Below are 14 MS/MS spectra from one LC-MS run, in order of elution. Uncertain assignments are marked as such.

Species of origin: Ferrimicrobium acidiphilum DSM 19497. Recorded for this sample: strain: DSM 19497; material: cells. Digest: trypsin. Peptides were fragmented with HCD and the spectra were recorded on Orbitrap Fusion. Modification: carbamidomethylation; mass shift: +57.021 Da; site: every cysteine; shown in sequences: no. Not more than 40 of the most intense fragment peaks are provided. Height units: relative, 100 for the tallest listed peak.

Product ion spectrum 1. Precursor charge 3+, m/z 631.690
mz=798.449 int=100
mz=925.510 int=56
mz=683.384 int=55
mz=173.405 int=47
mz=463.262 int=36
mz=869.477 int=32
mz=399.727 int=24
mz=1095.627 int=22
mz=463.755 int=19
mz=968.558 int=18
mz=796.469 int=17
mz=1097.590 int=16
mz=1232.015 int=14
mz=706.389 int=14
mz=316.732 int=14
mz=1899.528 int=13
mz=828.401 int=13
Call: VRDVGGVIQ[Deamidated]VAPSKGPGQK (prob. 90%)
Peak identities:
  399.73 y(8)++
  463.26 b(9)++
  683.38 b(7)+
  796.47 b(8)+
  798.45 y(8)+
  869.48 y(9)+
  925.51 b(9)+
  968.56 y(10)+
  1095.63 b(11)+
  1097.59 y(11)+

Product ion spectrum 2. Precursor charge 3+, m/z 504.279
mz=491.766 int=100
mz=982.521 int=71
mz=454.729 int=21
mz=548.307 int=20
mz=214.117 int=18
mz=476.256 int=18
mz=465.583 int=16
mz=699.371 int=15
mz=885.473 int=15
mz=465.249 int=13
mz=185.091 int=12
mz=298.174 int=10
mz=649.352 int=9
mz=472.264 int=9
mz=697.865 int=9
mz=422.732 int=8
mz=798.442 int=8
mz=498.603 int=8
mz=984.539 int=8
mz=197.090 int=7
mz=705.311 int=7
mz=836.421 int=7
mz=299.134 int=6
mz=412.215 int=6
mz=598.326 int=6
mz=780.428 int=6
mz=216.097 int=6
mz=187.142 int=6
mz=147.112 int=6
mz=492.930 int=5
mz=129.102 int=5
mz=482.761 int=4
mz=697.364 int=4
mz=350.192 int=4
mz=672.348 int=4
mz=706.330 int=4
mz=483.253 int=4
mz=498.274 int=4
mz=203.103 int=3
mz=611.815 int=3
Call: VNTTLPSVTHASGVK (prob. 99%)
Peak identities:
  129.10 y(1)-H2O+
  147.11 y(1)+
  185.09 PS internal
  197.09 b(2)-NH3+
  203.10 TT internal
  214.12 b(2)+
  216.10 NT internal
  298.17 LPS internal
  350.19 y(7)++
  482.76 y(10)-H2O++
  483.25 y(10)-NH3++
  491.77 y(10)++
  498.27 precursor-H2O+++
  498.60 precursor-NH3+++
  548.31 y(11)++
  598.33 y(6)+
  649.35 y(13)++
  697.36 y(14)-H2O++
  697.87 y(14)-NH3++
  699.37 y(7)+
  780.43 y(8)-H2O+
  798.44 y(8)+
  885.47 y(9)+
  982.52 y(10)+

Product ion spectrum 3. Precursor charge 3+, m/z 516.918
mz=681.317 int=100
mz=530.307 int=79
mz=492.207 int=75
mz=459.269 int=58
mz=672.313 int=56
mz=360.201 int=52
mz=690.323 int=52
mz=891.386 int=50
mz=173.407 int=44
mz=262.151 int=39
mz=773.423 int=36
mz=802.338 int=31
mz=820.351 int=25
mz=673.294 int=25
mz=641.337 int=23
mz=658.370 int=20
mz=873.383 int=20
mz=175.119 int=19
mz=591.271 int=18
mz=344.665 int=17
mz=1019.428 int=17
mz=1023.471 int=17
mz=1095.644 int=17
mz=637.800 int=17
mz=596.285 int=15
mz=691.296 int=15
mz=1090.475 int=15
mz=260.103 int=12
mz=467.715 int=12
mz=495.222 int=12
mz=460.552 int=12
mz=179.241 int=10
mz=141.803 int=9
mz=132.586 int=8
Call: Q[Deamidated]ERFEEAQAVANR (prob. 98%)
Peak identities:
  175.12 y(1)+
  360.20 y(3)+
  459.27 y(4)+
  530.31 y(5)+
  641.34 y(6)-NH3+
  658.37 y(6)+
  673.29 b(5)-H2O+
  691.30 b(5)+
  802.34 b(6)-H2O+
  820.35 b(6)+
  873.38 b(7)-H2O+
  891.39 b(7)+
  1090.48 b(9)+

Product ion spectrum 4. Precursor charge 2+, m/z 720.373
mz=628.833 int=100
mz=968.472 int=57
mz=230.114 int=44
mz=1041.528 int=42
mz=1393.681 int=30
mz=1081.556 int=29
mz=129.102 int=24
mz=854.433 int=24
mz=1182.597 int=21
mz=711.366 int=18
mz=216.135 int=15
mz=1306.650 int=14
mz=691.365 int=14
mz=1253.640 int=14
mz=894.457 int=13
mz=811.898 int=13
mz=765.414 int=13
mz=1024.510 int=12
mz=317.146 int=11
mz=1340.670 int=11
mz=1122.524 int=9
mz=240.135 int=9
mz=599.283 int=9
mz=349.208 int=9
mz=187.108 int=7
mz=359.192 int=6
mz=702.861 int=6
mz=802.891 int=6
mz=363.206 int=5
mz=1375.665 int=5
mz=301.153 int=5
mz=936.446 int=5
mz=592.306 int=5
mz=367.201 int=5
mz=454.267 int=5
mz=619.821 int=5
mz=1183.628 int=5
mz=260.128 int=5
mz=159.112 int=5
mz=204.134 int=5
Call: VSATLNYNQ[Deamidated]VTTK (prob. 55%); VSATLNYN[Deamidated]QVTTK (prob. 45%)
Localization is not certain.
Peak identities for the first candidate:
  129.10 y(1)-H2O+
  159.11 a(2)+
  187.11 b(2)+
  240.14 b(3)-H2O+
  349.21 y(3)+
  359.19 b(4)+
  454.27 b(5)-H2O+
  691.37 y(6)+
  711.37 precursor-H2O++
  854.43 y(7)+
  968.47 y(8)+
  1081.56 y(9)+
  1182.60 y(10)+
  1253.64 y(11)+
  1340.67 y(12)+

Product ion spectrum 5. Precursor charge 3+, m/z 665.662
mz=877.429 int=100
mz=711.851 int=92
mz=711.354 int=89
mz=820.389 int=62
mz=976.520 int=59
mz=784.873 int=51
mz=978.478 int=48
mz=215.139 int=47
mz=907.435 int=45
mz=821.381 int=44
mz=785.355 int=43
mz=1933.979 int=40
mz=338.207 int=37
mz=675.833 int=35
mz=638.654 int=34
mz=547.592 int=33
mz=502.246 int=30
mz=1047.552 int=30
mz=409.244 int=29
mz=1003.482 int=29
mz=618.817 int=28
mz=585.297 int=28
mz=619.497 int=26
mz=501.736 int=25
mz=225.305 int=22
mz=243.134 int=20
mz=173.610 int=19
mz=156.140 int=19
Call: EILAM[Oxidation]ADSTASN[Deamidated]TVEAAKR (prob. 80%)
Peak identities:
  215.14 a(2)+
  243.13 b(2)+
  338.21 b(3)-H2O+
  409.24 b(4)-H2O+
  675.83 y(13)++
  711.35 y(14)++
  711.85 y(14)++ 13C
  784.87 y(15)++
  820.39 y(16)++
  976.52 y(9)+
  1047.55 y(10)+

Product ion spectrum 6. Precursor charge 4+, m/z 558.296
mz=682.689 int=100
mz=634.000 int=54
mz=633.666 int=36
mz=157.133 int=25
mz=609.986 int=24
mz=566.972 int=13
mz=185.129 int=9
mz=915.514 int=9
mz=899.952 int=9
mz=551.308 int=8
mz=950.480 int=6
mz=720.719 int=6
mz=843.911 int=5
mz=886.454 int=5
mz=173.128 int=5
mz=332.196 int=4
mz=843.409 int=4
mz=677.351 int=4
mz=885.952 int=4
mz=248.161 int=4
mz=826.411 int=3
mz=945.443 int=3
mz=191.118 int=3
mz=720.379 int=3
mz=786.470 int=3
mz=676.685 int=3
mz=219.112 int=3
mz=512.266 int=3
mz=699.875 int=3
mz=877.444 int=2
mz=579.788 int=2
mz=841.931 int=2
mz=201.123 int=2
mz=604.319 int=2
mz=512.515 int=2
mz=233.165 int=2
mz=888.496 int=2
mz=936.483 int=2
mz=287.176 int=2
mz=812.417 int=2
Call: ALFAQ[Deamidated]GSRPAEGRPELMGITK (prob. 85%)
Peak identities:
  157.13 a(2)+
  185.13 b(2)+
  191.12 FA-CO internal
  201.12 y(4)-NH3++
  219.11 FA internal
  248.16 y(2)+
  332.20 b(3)+
  512.27 y(19)++++
  512.52 y(19)++++ 13C
  551.31 y(10)++
  566.97 y(16)+++
  609.99 y(17)+++
  633.67 y(18)+++
  634.00 y(18)+++ 13C
  682.69 y(19)+++
  699.88 y(13)++
  720.38 b(14)++
  888.50 y(8)+

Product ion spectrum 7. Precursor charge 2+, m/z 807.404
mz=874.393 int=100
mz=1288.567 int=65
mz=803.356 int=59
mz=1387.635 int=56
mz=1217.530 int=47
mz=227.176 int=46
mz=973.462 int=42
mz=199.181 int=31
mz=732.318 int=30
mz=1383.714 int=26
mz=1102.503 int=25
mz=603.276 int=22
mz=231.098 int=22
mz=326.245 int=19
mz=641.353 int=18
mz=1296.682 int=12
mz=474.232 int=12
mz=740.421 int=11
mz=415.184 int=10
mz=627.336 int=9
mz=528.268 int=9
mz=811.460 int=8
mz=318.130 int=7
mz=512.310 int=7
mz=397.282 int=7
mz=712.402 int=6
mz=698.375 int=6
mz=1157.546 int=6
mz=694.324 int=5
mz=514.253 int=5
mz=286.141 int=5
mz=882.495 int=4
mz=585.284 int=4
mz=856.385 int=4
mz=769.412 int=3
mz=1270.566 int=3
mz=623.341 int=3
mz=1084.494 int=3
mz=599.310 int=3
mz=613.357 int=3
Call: LIVADEVAAEERSPD (prob. 99%)
Peak identities:
  199.18 a(2)+
  227.18 b(2)+
  231.10 y(2)+
  286.14 VAD internal
  318.13 y(3)+
  326.25 b(3)+
  397.28 b(4)+
  415.18 VADE internal
  474.23 y(4)+
  512.31 b(5)+
  603.28 y(5)+
  613.36 a(6)+
  623.34 b(6)-H2O+
  641.35 b(6)+
  694.32 y(13)++
  732.32 y(6)+
  740.42 b(7)+
  803.36 y(7)+
  811.46 b(8)+
  856.39 y(8)-H2O+
  874.39 y(8)+
  882.50 b(9)+
  973.46 y(9)+
  1084.49 y(10)-H2O+
  1102.50 y(10)+
  1217.53 y(11)+
  1270.57 y(12)-H2O+
  1288.57 y(12)+
  1296.68 b(12)+
  1383.71 b(13)+
  1387.64 y(13)+

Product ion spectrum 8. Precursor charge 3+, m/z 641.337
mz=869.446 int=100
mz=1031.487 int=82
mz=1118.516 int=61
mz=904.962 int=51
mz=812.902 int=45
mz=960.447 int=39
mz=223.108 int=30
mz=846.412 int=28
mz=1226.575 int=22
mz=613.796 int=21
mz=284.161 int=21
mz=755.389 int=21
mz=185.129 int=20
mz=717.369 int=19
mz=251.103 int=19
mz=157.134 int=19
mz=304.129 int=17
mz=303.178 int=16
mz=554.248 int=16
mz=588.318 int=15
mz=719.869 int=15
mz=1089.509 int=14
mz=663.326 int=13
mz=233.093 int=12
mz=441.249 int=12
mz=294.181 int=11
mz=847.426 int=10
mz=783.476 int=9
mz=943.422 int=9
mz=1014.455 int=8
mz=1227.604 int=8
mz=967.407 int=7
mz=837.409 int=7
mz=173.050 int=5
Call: IALDALVHQ[Deamidated]NELSVDQR (prob. 50%); IALDALVHQN[Deamidated]ELSVDQR (prob. 30%)
Localization is not certain.
Peak identities for the first candidate:
  157.13 a(2)+
  185.13 b(2)+
  303.18 y(2)+
  613.80 y(10)++
  663.33 y(11)++
  719.87 y(12)++
  755.39 y(13)++
  812.90 y(14)++
  869.45 y(15)++
  904.96 y(16)++
  1089.51 y(9)+
  1226.58 y(10)+

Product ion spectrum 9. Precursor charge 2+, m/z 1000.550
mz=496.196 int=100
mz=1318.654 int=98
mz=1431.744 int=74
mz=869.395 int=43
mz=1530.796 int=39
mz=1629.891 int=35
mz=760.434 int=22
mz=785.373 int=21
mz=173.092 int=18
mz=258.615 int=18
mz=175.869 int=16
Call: TIGVVVLGDESGISEGQLVK (prob. 90%)
Peak identities:
  760.43 y(7)+
  1318.65 y(13)+
  1431.74 y(14)+
  1530.80 y(15)+
  1629.89 y(16)+

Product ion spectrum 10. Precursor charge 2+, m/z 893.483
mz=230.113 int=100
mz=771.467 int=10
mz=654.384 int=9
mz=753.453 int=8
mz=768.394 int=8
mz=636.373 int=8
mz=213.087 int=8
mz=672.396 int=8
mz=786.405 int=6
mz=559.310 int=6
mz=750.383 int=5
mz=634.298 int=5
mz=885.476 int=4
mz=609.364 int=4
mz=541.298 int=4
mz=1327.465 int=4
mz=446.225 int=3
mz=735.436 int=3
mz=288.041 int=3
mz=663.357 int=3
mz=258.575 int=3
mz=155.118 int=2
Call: GSTVTLLVSSGPASVTVPN (prob. 90%)
Peak identities:
  213.09 y(2)-NH3+
  230.11 y(2)+
  446.23 b(5)+
  541.30 b(6)-H2O+
  559.31 b(6)+
  654.38 b(7)-H2O+
  672.40 b(7)+
  753.45 b(8)-H2O+
  771.47 b(8)+

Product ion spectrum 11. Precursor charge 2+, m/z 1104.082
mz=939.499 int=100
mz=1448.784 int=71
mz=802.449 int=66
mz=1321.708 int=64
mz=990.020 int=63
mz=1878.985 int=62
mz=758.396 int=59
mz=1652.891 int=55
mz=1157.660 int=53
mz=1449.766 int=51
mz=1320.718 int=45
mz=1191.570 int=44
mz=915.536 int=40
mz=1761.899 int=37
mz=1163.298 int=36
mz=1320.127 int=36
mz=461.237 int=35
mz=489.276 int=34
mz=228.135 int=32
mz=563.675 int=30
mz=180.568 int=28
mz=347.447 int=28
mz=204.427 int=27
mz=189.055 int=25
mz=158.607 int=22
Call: VQTPQGFQYELLAEIINSR via the M+1 peak (prob. 99%)
Peak identities:
  228.14 b(2)+
  489.28 y(4)+
  758.40 b(7)+
  802.45 y(7)+
  915.54 y(8)+
  939.50 y(16)++
  990.02 y(17)++
  1157.66 y(10)+
  1320.72 y(11)+
  1448.78 y(12)+
  1652.89 y(14)+

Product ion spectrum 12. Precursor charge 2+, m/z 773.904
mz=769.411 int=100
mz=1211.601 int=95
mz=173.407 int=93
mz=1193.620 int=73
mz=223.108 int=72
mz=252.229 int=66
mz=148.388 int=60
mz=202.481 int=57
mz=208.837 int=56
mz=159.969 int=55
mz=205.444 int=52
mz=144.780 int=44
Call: TTIDPQIIDDVIFG (prob. 60%)
Peak identities:
  223.11 y(2)+
  769.41 b(7)+
  1193.62 b(11)-H2O+
  1211.60 b(11)+

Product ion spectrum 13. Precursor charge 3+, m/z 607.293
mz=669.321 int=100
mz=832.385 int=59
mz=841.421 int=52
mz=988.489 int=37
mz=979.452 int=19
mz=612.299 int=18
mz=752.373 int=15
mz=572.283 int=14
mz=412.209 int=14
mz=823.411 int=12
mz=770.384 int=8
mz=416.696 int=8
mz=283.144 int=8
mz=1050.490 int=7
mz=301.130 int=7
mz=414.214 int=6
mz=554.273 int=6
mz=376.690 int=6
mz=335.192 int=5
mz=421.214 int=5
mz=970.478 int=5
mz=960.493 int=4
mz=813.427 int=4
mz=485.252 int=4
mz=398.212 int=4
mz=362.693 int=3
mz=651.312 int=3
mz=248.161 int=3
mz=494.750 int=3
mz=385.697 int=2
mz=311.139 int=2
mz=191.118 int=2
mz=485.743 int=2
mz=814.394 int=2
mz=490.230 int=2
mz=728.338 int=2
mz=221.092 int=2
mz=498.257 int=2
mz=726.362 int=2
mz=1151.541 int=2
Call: unidentified

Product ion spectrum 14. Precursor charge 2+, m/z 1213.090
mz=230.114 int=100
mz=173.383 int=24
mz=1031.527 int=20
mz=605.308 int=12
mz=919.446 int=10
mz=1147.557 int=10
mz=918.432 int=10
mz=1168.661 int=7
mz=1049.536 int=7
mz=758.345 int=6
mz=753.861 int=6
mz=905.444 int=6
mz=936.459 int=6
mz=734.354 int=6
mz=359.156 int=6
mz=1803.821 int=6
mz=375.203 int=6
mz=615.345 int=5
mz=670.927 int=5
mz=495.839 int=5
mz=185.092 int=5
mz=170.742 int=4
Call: LFNMVETTILDGTQWAVFEPN (prob. 90%)
Peak identities:
  230.11 y(2)+
  359.16 y(3)+
  375.20 b(3)+
  605.31 b(5)+
  734.35 b(6)+
  918.43 b(8)-H2O+
  936.46 b(8)+
  1031.53 b(9)-H2O+
  1049.54 b(9)+